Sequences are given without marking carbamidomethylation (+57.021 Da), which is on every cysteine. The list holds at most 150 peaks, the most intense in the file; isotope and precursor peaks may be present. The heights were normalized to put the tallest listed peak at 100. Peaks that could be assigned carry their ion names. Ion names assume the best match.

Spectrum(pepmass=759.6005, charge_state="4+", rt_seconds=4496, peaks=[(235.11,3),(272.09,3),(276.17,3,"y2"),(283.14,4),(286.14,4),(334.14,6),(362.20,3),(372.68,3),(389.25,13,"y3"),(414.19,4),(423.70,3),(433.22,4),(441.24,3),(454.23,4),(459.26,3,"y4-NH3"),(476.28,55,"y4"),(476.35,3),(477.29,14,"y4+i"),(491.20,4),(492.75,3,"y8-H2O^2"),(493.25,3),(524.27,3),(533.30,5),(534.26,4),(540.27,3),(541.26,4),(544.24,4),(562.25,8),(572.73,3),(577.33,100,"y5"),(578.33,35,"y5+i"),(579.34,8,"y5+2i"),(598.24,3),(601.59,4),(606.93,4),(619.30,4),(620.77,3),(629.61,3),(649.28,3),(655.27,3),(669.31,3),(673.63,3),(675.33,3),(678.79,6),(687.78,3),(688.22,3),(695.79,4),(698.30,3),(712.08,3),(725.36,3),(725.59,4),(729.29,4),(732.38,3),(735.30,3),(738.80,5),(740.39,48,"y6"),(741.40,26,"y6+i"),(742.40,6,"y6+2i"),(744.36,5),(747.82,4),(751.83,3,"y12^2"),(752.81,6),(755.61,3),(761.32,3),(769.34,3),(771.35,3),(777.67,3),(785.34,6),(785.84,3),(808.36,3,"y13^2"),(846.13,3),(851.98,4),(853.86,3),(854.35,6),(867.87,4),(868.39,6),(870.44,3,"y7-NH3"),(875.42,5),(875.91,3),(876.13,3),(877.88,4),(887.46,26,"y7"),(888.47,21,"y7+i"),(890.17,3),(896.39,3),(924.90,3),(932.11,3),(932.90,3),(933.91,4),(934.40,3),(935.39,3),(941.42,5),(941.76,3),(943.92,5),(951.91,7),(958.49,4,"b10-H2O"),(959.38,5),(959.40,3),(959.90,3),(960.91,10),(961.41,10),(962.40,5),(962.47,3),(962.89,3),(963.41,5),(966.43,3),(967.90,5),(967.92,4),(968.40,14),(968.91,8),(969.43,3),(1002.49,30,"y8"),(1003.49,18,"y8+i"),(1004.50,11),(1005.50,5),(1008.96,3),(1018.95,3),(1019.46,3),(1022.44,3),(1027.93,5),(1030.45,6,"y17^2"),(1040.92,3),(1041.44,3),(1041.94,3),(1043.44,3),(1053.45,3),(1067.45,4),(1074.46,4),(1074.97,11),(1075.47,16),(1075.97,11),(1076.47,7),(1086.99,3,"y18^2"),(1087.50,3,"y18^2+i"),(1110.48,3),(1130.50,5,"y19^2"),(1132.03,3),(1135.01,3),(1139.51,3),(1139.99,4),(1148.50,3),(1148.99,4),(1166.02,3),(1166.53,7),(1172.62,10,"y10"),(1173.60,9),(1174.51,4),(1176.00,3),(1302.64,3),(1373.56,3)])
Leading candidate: TLSSSTQASIEIDSLYEGIDFYTSITR, carrying a calcium ion in place of two protons (+37.947 Da) at an undetermined site
Certainty: weak, 40%
Alternatives: something unlisted, weak, 60%

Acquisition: The sample analysed here came from Homo sapiens. Protease: trypsin.